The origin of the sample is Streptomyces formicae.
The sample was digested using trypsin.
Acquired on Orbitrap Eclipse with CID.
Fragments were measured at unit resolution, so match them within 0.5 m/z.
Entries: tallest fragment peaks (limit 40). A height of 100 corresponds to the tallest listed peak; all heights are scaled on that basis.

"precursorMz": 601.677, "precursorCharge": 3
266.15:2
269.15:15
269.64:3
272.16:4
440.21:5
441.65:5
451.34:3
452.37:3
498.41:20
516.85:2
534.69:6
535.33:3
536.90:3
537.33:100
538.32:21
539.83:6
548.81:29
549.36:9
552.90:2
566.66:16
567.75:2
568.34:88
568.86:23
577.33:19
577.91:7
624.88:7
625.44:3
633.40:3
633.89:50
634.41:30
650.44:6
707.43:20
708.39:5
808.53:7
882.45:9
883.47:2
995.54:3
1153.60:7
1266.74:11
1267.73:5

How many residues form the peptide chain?
A total of 14 residues.

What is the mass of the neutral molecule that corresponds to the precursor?
The expression (m/z − 1.00728) × 3 evaluates to 1802.009 Da.

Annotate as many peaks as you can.
y(2) +PR 272.16, y(4) +PA 440.21, y(5) +P 537.33, y(5) 2+ 269.15, y(6) +L 650.44, y(7) +G 707.43, y(8) +T 808.53, b(5) 882.45, b(6) +L 995.54, b(6) 2+ 498.41, b(7) 2+ +T 548.81, b(8) +G 1153.60, b(8) 2+ 577.33, b(9) +L 1266.74, b(9) 2+ 633.89, y(6)-NH3 633.40, y(10)-H2O 2+ 516.85, b(7)-H2O 2+ 539.83, b(8)-H2O 2+ 568.34, b(9)-H2O 2+ 624.88, y(5) iso1 538.32, y(7) iso1 708.39, b(5) iso1 883.47, b(9) iso1 1267.73

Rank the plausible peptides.
(tmtpro)-LGMFELTGLPPAPR
Chance of being right: 99%

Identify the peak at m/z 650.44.
It is y(6) at m/z 650.44: the last 6 residues (LPPAPR), charge 1+.

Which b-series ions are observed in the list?
b5, b6, b7, b8 and b9.